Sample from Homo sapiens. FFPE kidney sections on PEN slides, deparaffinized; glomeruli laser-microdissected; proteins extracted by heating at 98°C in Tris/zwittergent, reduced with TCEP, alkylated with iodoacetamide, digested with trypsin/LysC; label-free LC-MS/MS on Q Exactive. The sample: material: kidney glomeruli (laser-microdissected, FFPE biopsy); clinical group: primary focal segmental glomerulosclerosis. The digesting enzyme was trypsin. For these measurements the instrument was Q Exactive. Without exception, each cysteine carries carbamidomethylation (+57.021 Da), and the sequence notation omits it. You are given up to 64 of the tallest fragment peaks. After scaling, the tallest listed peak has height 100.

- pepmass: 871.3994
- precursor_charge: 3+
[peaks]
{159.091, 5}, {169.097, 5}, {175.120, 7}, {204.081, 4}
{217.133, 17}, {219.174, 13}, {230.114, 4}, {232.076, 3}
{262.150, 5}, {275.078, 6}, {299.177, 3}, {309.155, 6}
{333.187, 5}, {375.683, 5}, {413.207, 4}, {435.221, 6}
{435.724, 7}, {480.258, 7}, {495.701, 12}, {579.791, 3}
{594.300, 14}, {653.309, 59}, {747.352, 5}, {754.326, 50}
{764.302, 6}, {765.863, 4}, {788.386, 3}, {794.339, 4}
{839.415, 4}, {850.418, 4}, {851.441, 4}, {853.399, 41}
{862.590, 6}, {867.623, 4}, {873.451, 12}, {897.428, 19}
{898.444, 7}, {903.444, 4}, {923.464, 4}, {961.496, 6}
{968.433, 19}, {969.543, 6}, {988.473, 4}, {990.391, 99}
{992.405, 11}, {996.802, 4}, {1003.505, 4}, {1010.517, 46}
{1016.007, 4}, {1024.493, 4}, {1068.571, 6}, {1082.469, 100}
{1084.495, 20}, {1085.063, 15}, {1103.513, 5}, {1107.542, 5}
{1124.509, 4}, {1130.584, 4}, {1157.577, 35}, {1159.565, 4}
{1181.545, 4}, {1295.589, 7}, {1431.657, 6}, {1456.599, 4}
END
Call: RFTTM[Oxidation]PFLFCNVNDVCNFASR (high)
Matched intensity: 54%; Protein match: Collagen alpha-3(IV) chain (COL4A3, Q01955); Location: 1496-1516; Species: Homo sapiens; Observed mass: 2611.176 Da; Specificity: one end was not made by the enzyme; Order not fixed by the main ion series: R1-M5
Peak labels:
m/z 175.12: y1
m/z 262.15: y2
m/z 333.19: y3
m/z 375.68: b6++
m/z 480.26: y4
m/z 594.30: y5
m/z 653.31: b5
m/z 754.33: y6
m/z 765.86: b12++
m/z 853.40: y7
m/z 897.43: b7
m/z 968.43: y8
m/z 1010.52: b8
m/z 1082.47: y9
m/z 1157.58: b9
m/z 1181.55: y10
m/z 1295.59: y11
m/z 1431.66: b11